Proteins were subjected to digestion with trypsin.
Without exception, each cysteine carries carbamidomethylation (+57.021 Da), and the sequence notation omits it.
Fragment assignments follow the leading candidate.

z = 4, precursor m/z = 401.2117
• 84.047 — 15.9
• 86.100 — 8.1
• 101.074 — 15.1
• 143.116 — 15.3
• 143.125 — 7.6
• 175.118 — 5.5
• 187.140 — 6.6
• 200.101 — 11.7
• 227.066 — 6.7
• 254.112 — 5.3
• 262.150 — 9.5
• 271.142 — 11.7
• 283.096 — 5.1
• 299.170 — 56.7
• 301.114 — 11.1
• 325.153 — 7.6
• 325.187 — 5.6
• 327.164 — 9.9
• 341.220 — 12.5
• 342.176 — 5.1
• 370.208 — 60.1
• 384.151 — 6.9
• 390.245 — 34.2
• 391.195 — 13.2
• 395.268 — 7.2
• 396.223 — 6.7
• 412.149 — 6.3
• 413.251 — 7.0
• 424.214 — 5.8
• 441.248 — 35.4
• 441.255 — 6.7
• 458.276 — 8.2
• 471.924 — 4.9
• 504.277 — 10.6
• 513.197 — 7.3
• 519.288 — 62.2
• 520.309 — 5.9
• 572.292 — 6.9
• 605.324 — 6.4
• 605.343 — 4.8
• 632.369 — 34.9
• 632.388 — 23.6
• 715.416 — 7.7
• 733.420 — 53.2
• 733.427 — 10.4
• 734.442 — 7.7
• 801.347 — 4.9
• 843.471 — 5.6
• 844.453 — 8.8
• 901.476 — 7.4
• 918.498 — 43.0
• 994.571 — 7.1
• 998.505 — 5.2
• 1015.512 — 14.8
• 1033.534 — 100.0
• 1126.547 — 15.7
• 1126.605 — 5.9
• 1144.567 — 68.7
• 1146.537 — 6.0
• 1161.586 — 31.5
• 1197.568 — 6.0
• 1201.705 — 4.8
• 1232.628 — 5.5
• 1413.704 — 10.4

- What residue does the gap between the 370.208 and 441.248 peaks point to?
  Spacing 71.040 -> alanine (A), residue mass 71.037.

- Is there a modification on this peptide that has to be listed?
  No, none.

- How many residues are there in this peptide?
  It contains 15 residues.

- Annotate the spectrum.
  * 143.116 = a2
* 200.101 = QA internal
* 271.142 = QAA internal
* 299.170 = b3
* 301.114 = QDG internal
* 370.208 = b4
* 390.245 = y3
* 413.251 = a5
* 424.214 = b5-NH3
* 441.248 = b5
* 519.288 = y4
* 572.292 = y10-H2O 2+
* 632.369 = y5
* 715.416 = y6-H2O
* 733.420 = y6
* 843.471 = y7-H2O
* 844.453 = y7-NH3
* 901.476 = y8-NH3
* 918.498 = y8
* 1015.512 = y9-H2O
* 1033.534 = y9
* 1144.567 = y10-NH3
* 1161.586 = y10
* 1232.628 = y11
* 1413.704 = y13-H2O

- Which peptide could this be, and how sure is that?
    AVQAAQDGQTLESRK (confident, 99%)

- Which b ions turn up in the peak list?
  b3, b4 and b5.

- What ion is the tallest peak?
  Peak at m/z 1033.534, assigned y9: the last 9 residues (DGQTLESRK), charge 1+.

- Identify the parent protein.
  Flagellin (F7218_01790, A0A7K1NYV2, Helicobacter pylori), residues 96 to 110.